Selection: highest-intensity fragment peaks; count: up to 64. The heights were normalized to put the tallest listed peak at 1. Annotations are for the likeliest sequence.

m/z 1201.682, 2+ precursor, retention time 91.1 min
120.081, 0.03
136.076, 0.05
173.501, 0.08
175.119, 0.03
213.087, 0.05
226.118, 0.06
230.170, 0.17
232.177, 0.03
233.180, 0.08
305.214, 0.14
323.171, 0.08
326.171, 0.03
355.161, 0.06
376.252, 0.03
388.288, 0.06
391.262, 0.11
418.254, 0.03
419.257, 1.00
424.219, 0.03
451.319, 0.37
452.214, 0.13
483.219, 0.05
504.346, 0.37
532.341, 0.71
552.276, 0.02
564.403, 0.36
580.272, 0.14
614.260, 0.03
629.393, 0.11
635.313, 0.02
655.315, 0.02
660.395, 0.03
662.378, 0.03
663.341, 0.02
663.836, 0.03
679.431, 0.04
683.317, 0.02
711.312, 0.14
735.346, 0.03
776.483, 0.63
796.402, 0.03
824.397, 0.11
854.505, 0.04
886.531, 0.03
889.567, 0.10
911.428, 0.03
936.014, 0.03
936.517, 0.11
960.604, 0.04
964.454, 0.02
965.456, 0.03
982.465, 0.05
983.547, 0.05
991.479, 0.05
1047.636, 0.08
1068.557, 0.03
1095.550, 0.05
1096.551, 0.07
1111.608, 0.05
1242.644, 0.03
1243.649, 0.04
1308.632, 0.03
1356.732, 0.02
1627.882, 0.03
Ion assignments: 451.319 (y1+ +K(tmtpro)) | 564.403 (y2+ +I) | 679.431 (y3+ +D) | 776.483 (y4+ +P) | 889.567 (y5+ +L) | 960.604 (y6+ +A) | 1047.636 (y7+ +S) | 936.014 (y14++) | 419.257 (b1+ +(tmtpro)-N) | 532.341 (b2+ +L) | 629.393 (b3+ +P) | 854.505 (b5+ +PQ) | 983.547 (b6+ +E) | 1111.608 (b7+ +Q) | 1242.644 (b8+ +M) | 391.262 (a1+) | 504.346 (a2+) | 213.087 (int. PD) | 226.118 (int. PQ) | 323.171 (int. PPQ) | 326.171 (int. LPD) | 355.161 (int. PQE) | 452.214 (int. PPQE) | 483.219 (int. PQEQ) | 580.272 (int. PPQEQ) | 614.260 (int. PQEQM) | 711.312 (int. PPQEQM) | 305.214 (cleaved tag) | 1243.649 (b8+ 13C)
Suggested sequence: (tmtpro)-NLPPQEQMISALPDIK(tmtpro)
Confidence in the match: very strong, 99%
Modified residues: a TMTpro tag on the N-terminus and a TMTpro tag on K16
Molecular formula: C95[13C]14H182N22[15N]4O31S
Monoisotopic mass: 2401.3536 Da
Explained intensity: 77%
Bonds covered: 14 of 15
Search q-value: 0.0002
Taxon: Rattus norvegicus
Measured neutral mass: 2401.349 Da

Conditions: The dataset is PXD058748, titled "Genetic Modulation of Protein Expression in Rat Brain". Sampled organism(s): Rattus norvegicus. Conditions of this sample: material: whole brain. Protein cleavage by trypsin. Instrument: Orbitrap Fusion, HCD.